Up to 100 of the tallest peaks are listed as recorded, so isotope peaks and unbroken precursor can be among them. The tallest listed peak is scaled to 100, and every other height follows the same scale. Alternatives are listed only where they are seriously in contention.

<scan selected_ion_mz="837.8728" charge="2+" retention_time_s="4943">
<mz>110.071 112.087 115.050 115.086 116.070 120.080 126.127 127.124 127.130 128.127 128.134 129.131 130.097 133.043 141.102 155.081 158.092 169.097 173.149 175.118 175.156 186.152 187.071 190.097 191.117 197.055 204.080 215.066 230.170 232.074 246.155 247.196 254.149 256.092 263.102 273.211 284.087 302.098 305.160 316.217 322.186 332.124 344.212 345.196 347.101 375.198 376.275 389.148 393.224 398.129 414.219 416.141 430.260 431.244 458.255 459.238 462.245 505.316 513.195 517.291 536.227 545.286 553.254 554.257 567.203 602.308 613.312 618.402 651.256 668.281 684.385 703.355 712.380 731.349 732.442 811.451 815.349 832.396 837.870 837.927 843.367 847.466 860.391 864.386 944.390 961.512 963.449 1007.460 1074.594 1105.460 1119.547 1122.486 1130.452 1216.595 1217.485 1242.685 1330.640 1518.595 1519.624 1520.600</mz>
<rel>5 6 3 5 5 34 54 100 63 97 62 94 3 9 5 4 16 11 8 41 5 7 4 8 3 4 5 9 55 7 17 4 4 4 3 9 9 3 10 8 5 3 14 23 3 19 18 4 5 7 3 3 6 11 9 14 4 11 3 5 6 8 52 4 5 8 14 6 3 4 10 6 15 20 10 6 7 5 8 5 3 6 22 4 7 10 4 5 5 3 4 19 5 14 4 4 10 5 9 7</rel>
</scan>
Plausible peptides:
- (+229.16)-NNSGEEFDC(+57.02)AFR	99%
PTMs: a TMT 6/10/11-plex tag on the N-terminus and carbamidomethylation on C9
Precursor mass error: +0.2 ppm
Cleavages seen: 11 of 11
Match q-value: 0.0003
From protein: RNA cytosine C(5)-methyltransferase NSUN2 (NSUN2, Q08J23)
Ions assigned: imm. R-NH3 at 112.087; imm. F at 120.080; reporter ion at 126.127; reporter ion at 127.124; reporter ion at 127.130; reporter ion at 128.127; reporter ion at 128.134; reporter ion at 129.131; imm. C(cam) at 133.043; y1-NH3 at 158.092; y1 at 175.118; intact tag at 230.170; y2-NH3 at 305.160; a1 at 316.217; y2 at 322.186; b1 at 344.212; int DC(+57.02)A at 347.101; y3 at 393.224; a2 at 430.260; b2 at 458.255; a3 at 517.291; y4-NH3 at 536.227; b3 at 545.286; y4 at 553.254; y4 isotope at 554.257; b4 at 602.308; y5-NH3 at 651.256; y5 at 668.281; a5 at 703.355; b5 at 731.349; y6 at 815.349; a6 at 832.396; precursor 2+ at 837.870; b6-NH3 at 843.367; b6 at 860.391; y7 at 944.390; b7 at 1007.460; b8-NH3 at 1105.460; b8 at 1122.486; y9 at 1130.452; y10 at 1217.485

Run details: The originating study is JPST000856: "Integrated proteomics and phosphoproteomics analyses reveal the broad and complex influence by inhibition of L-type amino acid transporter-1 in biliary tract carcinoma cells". Sample species: Homo sapiens. Proteolysis was carried out with trypsin. The spectra were recorded on Q Exactive.